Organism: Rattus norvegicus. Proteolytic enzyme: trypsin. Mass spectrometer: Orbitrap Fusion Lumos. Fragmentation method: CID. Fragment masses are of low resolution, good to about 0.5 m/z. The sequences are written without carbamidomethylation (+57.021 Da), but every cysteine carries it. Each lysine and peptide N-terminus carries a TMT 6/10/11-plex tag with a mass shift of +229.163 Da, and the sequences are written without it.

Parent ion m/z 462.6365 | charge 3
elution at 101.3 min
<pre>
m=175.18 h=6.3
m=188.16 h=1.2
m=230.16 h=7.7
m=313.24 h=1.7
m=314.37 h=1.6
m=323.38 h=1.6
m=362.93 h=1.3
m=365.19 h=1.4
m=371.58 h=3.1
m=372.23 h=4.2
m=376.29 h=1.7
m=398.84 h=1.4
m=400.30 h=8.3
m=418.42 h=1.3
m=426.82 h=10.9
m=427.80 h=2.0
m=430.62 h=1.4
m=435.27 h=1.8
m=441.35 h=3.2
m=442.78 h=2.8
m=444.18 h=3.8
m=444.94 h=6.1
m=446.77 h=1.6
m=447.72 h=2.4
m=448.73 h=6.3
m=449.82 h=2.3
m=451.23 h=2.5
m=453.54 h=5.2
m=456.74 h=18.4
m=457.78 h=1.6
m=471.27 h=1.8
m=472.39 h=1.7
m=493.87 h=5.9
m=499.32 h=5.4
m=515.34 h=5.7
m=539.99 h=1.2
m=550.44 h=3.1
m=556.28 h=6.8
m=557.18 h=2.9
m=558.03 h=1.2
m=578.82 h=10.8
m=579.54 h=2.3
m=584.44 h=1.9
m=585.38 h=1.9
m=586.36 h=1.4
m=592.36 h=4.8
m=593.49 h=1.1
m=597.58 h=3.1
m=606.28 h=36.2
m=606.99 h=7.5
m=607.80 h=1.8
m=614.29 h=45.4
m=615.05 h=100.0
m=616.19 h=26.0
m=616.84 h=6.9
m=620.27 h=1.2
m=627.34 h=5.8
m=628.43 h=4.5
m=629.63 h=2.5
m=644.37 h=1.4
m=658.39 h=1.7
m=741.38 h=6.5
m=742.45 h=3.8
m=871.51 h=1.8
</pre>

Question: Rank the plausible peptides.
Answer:
- GIVGANLKR (99%)

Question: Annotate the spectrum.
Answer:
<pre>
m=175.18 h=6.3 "y1+"
m=188.16 h=1.2 "?"
m=230.16 h=7.7 "?"
m=313.24 h=1.7 "?"
m=314.37 h=1.6 "?"
m=323.38 h=1.6 "?"
m=362.93 h=1.3 "?"
m=365.19 h=1.4 "?"
m=371.58 h=3.1 "?"
m=372.23 h=4.2 "a2+"
m=376.29 h=1.7 "?"
m=398.84 h=1.4 "?"
m=400.30 h=8.3 "b2+"
m=418.42 h=1.3 "?"
m=426.82 h=10.9 "?"
m=427.80 h=2.0 "?"
m=430.62 h=1.4 "?"
m=435.27 h=1.8 "?"
m=441.35 h=3.2 "?"
m=442.78 h=2.8 "?"
m=444.18 h=3.8 "y6++"
m=444.94 h=6.1 "?"
m=446.77 h=1.6 "?"
m=447.72 h=2.4 "?"
m=448.73 h=6.3 "?"
m=449.82 h=2.3 "?"
m=451.23 h=2.5 "?"
m=453.54 h=5.2 "?"
m=456.74 h=18.4 "parent-H2O+++"
m=457.78 h=1.6 "?"
m=471.27 h=1.8 "?"
m=472.39 h=1.7 "?"
m=493.87 h=5.9 "y7++"
m=499.32 h=5.4 "b3+"
m=515.34 h=5.7 "y2-NH3+"
m=539.99 h=1.2 "?"
m=550.44 h=3.1 "y8++"
m=556.28 h=6.8 "b4+"
m=557.18 h=2.9 "b4+ isotope"
m=558.03 h=1.2 "?"
m=578.82 h=10.8 "?"
m=579.54 h=2.3 "?"
m=584.44 h=1.9 "?"
m=585.38 h=1.9 "?"
m=586.36 h=1.4 "?"
m=592.36 h=4.8 "?"
m=593.49 h=1.1 "?"
m=597.58 h=3.1 "?"
m=606.28 h=36.2 "b8++"
m=606.99 h=7.5 "?"
m=607.80 h=1.8 "?"
m=614.29 h=45.4 "?"
m=615.05 h=100.0 "?"
m=616.19 h=26.0 "?"
m=616.84 h=6.9 "?"
m=620.27 h=1.2 "?"
m=627.34 h=5.8 "b5+"
m=628.43 h=4.5 "?"
m=629.63 h=2.5 "?"
m=644.37 h=1.4 "?"
m=658.39 h=1.7 "?"
m=741.38 h=6.5 "b6+"
m=742.45 h=3.8 "?"
m=871.51 h=1.8 "?"
</pre>

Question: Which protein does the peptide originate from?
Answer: Methylcrotonoyl-CoA carboxylase beta chain, mitochondrial (Mccc2, Q5XIT9), residues 319 to 327; number of other genes with the same peptide: 1.